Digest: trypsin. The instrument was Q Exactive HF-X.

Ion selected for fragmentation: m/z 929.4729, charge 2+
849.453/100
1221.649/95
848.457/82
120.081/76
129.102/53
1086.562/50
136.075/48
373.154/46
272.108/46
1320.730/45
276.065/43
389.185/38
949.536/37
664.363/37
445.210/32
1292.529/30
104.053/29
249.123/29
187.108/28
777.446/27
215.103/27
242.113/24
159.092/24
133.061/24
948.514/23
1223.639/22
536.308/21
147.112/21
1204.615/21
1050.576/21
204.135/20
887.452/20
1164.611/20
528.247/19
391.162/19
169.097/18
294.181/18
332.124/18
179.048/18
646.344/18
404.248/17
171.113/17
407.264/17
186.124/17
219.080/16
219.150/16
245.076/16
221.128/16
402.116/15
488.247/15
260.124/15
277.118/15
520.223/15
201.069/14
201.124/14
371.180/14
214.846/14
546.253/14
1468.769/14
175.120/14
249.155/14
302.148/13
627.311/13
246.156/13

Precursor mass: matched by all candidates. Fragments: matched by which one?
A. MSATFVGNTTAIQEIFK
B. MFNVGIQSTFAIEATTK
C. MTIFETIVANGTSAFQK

A
Counting the matched b and y ions gives 13 for A, 1 for B and 1 for C.

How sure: high
Marked peaks: 104.05 Imm-M, 120.08 Imm-F, 129.10 y(1)-H2O, 147.11 y(1), 201.07 b(2)-H2O, 219.08 b(2), 242.11 int(SAT-H2O), 260.12 int(SAT), 272.11 b(3)-H2O, 294.18 y(2), 373.15 b(4)-H2O, 391.16 b(4), 407.26 y(3), 520.22 b(5)-H2O, 536.31 y(4), 646.34 y(5)-H2O, 664.36 y(5), 777.45 y(6), 949.54 y(8), 1050.58 y(9), 1164.61 y(10), 1204.62 y(11)-NH3, 1221.65 y(11), 1320.73 y(12)